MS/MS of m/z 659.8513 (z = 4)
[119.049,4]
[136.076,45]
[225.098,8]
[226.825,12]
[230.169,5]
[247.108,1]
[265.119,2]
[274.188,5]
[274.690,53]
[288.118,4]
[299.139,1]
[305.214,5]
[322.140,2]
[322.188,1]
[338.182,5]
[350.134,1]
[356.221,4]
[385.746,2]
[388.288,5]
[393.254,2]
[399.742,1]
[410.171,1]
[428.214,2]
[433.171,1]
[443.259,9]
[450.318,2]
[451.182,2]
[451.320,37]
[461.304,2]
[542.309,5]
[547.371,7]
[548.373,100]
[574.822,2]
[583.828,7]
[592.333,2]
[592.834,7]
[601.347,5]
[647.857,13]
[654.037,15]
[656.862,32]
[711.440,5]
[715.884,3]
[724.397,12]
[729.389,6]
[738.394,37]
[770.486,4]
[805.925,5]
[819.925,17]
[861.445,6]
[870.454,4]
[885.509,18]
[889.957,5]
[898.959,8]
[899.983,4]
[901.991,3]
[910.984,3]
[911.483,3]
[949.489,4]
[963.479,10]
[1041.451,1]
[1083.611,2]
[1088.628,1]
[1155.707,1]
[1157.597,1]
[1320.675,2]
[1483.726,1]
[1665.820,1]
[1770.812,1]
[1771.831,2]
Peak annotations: y1 +K[+304.2071] 451.320, y2 +P 548.373, y2++ 274.690, y3 +Y 711.440, y3++ 356.221, b2 +SH 225.098, b3 +L 338.182, b4 +K[+304.2071] 770.486, b4++ 385.746, b5 +D 885.509, b5++ 443.259, b7 +PT 1083.611, b7++ 542.309, b8++ +T 592.834, b9++ +Q 656.862, b10++ +Y 738.394, b11++ +Y 819.925, b12++ +T 870.454, b13++ +G 898.959, b14++ +E 963.479, b8-H2O++ 583.828, b9-H2O++ 647.857, b10-H2O++ 729.389, b12-H2O++ 861.445, b13-H2O++ 889.957, YT-H2O internal 247.108, YT internal 265.119, TGE internal 288.118, YTG internal 322.140, GEY internal 350.134, PTTQ internal 428.214, YTGE internal 451.182, imm. Y 136.076, cleaved tag 305.214
Interpretation: SHLK[+304.2071]DPTTQYYTGEYPK[+304.2071]
Estimated confidence: almost certain
Molecular formula: C108[13C]14H184N24[15N]4O36
Theoretical neutral mass: 2635.3779 Da
Precursor mass error: -0.7 ppm
Bonds covered: 14 of 16
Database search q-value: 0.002
Residues whose order the peaks leave open: S1-H2, P6-T7

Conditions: Digestion of the proteins employed trypsin. Which instrument? Orbitrap Fusion Lumos.